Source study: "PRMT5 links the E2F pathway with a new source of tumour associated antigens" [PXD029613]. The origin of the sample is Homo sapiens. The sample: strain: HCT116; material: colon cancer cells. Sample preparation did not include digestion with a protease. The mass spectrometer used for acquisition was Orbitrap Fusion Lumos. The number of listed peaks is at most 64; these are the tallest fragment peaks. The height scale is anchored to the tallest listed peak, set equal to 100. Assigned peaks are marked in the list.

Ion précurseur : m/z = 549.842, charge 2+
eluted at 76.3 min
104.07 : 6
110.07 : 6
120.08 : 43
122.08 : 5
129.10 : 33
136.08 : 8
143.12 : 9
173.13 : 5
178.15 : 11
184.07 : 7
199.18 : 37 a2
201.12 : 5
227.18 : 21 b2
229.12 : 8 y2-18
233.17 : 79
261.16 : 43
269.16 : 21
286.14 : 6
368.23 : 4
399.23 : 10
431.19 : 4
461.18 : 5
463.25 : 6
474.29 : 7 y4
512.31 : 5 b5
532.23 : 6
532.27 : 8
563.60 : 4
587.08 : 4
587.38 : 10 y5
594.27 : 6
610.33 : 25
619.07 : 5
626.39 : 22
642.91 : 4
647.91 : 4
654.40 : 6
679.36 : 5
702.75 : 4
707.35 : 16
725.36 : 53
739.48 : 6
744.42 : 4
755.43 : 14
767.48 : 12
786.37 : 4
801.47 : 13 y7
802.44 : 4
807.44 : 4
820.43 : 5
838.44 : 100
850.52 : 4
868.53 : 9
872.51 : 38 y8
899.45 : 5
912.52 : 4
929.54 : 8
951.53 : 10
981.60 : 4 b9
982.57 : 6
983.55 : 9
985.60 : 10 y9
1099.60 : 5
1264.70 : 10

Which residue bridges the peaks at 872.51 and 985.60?
Delta = 113.09; match: leucine or isoleucine (L/I) (residue mass 113.08).

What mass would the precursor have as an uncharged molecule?
Evaluating 2 × (m/z − 1.00728) gives 1097.669 Da.

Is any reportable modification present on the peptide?
None.

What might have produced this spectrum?
ILADVLKVEV
How sure: 0.99

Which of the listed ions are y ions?
y4, y5, y7, y8 and y9.

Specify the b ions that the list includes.
b2, b5 and b9.

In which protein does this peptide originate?
Eukaryotic translation initiation factor 6 (EIF6, P56537), residues 128 to 137.

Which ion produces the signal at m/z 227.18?
m/z 227.18: b2, the first 2 residues (IL), charge 1+.